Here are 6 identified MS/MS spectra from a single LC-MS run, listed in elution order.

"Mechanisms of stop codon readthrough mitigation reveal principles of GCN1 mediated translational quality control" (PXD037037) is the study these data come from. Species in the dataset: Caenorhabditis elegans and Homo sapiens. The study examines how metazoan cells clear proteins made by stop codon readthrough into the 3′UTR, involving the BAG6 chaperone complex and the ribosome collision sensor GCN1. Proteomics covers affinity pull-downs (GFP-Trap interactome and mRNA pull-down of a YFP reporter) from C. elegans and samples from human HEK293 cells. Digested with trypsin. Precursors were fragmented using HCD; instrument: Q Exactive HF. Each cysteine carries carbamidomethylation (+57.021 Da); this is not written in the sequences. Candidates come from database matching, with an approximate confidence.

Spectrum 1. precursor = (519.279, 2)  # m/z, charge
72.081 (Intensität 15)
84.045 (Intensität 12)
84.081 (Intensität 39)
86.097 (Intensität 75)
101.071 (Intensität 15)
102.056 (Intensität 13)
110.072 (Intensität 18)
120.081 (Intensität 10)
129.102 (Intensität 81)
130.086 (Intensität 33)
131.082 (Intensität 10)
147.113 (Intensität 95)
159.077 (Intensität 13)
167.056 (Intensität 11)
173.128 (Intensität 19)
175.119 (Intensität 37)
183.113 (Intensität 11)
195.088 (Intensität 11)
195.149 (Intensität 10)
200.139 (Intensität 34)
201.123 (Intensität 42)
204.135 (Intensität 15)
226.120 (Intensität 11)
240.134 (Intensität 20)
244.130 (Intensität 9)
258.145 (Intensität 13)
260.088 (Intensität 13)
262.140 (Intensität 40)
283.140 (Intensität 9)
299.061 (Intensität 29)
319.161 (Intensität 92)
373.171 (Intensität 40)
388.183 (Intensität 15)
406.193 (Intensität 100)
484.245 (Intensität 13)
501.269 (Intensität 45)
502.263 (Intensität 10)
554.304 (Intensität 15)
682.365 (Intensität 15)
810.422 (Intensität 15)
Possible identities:
* NLQQHIER 98%
Peak labels: immonium E-H2O (84.045), immonium L/I (86.097), immonium Q (101.071), immonium E (102.056), immonium H (110.072), y1+ (175.119), a2+ (200.139), b4+ (484.245), y4+ (554.304), y5+ (682.365), y6+ (810.422)

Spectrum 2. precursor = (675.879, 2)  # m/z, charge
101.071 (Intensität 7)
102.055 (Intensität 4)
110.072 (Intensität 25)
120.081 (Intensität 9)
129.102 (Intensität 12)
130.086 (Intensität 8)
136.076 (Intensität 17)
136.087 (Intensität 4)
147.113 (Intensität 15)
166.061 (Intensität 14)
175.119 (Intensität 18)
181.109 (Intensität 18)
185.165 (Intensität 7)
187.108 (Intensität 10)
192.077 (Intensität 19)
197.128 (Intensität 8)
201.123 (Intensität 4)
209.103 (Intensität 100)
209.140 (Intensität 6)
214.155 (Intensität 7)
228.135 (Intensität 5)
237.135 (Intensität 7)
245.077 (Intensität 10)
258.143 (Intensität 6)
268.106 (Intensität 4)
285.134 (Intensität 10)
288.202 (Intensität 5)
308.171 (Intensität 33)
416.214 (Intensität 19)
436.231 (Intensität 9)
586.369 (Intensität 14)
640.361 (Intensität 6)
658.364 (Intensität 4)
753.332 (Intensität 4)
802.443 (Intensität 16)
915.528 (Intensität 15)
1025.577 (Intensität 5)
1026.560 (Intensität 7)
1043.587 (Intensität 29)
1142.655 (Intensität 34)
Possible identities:
* AHVQITDNALLR 99%
Peak labels: immonium Q (101.071), immonium H (110.072), y1+ (175.119), a2+ (181.109), b2+ (209.103), internal-HV-CO (209.140), internal-VQ (228.135), internal-HV (237.135), y2+ (288.202), b3+ (308.171), b4+ (436.231), y5+ (586.369), y11++ (640.361), y7+ (802.443), y8+ (915.528), y9-H2O+ (1025.577), y9-NH3+ (1026.560), y9+ (1043.587), y10+ (1142.655)

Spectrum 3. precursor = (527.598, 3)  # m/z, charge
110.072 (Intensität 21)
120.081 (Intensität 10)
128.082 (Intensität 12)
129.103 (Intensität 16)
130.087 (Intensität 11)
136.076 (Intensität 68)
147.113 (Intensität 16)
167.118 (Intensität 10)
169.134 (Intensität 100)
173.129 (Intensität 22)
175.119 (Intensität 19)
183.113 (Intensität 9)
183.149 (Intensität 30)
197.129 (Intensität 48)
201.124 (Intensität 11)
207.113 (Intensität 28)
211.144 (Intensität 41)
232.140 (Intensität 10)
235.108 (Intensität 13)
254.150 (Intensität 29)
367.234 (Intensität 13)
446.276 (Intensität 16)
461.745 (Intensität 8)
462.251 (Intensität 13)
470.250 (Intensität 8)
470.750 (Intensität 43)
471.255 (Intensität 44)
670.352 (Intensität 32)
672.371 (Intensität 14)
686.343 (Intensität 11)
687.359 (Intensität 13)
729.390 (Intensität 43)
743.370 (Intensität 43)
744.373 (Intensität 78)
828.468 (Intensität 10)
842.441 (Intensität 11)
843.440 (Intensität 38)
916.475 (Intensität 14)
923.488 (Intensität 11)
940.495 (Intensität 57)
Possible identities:
* YATVTEPLHCVYK 90%
Peak labels: immonium H (110.072), y1-H2O+ (129.103), y1-NH3+ (130.087), immonium Y (136.076), y1+ (147.113), a2+ (207.113), b2+ (235.108), y7+ (916.475)

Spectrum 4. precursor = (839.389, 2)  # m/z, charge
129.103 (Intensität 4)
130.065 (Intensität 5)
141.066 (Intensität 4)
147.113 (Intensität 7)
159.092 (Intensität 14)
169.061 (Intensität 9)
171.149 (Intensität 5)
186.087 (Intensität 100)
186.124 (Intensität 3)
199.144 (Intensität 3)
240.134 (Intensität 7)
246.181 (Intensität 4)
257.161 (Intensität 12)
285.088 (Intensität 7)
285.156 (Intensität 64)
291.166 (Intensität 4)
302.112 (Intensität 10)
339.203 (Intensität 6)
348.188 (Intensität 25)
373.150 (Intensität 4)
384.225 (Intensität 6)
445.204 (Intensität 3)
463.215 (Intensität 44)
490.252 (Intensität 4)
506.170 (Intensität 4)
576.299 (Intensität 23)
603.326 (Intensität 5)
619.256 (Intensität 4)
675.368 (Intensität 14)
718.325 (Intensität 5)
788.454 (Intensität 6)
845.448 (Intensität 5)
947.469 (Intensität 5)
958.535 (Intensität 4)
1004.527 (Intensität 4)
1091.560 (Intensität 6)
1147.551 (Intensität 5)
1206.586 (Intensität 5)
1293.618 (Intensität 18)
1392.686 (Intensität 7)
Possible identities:
* WDASAAETENIEDVK 90%
Peak labels: y1-H2O+ (129.103), y1+ (147.113), immonium W (159.092), y2+ (246.181), b2+ (302.112), b3+ (373.150), y4+ (490.252), y5+ (603.326), y8+ (947.469), y10+ (1147.551)

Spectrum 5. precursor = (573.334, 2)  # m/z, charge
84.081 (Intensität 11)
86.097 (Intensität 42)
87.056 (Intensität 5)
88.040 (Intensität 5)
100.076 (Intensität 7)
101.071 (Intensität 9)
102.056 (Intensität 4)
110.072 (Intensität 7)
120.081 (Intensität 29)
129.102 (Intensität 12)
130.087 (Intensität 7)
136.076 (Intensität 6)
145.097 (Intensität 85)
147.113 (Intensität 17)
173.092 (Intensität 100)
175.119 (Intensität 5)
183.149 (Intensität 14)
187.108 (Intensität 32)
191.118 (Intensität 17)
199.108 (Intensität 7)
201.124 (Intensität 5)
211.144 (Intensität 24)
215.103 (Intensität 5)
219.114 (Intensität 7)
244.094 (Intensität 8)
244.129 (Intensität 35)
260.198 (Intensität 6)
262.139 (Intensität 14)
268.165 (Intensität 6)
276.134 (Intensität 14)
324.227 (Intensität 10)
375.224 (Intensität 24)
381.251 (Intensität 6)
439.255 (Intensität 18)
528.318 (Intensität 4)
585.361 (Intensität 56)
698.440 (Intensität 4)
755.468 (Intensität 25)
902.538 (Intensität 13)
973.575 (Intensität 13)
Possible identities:
* TAAFGLPIIDK 99%
Peak labels: immonium K-NH3 (84.081), immonium L/I (86.097), immonium D (88.040), immonium F (120.081), y1-H2O+ (129.102), y1-NH3+ (130.087), a2+ (145.097), y1+ (147.113), b2+ (173.092), internal-LP-CO (183.149), internal-AF-CO (191.118), internal-LP (211.144), internal-AF (219.114), b3+ (244.129), y2+ (262.139), internal-GLP (268.165), internal-AFG (276.134), internal-LPI (324.227), y3+ (375.224), internal-GLPI (381.251), internal-PIID (439.255), y5+ (585.361), y6+ (698.440), y7+ (755.468), y8+ (902.538), y9+ (973.575)

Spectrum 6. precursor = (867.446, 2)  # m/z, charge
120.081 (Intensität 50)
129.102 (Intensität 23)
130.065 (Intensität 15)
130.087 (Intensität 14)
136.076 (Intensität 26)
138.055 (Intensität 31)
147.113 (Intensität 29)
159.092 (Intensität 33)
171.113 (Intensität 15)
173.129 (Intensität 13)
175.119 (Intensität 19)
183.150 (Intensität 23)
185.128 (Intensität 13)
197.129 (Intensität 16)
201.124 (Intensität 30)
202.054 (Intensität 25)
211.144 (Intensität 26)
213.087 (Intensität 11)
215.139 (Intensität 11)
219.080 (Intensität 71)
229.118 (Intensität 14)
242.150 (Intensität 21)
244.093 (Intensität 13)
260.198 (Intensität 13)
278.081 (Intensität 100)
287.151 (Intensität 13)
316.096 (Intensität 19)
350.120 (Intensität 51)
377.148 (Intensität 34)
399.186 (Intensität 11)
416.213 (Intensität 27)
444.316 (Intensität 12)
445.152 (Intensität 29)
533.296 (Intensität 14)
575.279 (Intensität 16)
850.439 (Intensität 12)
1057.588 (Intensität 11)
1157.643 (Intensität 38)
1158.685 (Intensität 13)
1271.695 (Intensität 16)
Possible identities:
* AM[+15.9949]MLNPTEALLAEVSK 90%
Peak labels: y1-H2O+ (129.102), y1-NH3+ (130.087), y1+ (147.113), b2+ (219.080), b3+ (350.120), internal-PTEA (399.186), y5+ (533.296), y11+ (1157.643), y12+ (1271.695)